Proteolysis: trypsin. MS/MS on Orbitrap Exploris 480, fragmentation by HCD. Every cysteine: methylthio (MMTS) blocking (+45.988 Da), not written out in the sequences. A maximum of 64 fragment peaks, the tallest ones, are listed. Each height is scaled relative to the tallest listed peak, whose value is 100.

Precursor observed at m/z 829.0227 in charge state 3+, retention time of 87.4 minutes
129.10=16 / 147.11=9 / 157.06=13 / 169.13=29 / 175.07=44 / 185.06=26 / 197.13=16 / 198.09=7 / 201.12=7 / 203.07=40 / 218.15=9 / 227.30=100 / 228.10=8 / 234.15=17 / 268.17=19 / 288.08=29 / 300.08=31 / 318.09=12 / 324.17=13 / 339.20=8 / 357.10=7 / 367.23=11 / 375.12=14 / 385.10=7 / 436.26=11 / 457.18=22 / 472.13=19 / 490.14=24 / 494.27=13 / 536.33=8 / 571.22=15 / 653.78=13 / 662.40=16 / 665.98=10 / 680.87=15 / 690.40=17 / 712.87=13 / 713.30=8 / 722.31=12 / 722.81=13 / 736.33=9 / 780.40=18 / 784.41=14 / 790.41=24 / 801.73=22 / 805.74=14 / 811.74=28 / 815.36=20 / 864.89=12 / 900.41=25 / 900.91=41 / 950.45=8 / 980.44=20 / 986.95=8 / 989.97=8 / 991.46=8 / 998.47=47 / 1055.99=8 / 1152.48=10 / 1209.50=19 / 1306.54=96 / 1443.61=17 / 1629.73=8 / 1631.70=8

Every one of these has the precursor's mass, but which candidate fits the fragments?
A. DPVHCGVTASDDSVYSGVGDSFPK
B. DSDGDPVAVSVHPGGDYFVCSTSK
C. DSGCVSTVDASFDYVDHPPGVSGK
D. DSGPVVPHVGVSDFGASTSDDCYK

(B)

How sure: 0.99
Assigned peaks: 147.11 -> y1; 234.15 -> y2; 571.22 -> y5; 980.44 -> y8; 1152.48 -> y10; 1209.50 -> y11; 1306.54 -> y12; 653.78 -> y12(2+); 1443.61 -> y13; 722.31 -> y13(2+); 1629.73 -> y15; 815.36 -> y15(2+); 864.89 -> y16(2+); 900.41 -> y17(2+); 998.47 -> y19(2+); 1055.99 -> y20(2+); 203.07 -> b2; 318.09 -> b3; 375.12 -> b4; 490.14 -> b5; 129.10 -> y1-H2O; 713.30 -> y13-H2O(2+); 989.97 -> y19-NH3(2+); 185.06 -> b2-H2O; 300.08 -> b3-H2O; 357.10 -> b4-H2O; 472.13 -> b5-H2O; 175.07 -> a2; 169.13 -> int. PV-CO; 197.13 -> int. PV; 268.17 -> int. PVA; 288.08 -> int. DGD; 324.17 -> int. SVH; 367.23 -> int. PVAV; 900.91 -> y17(2+) M+1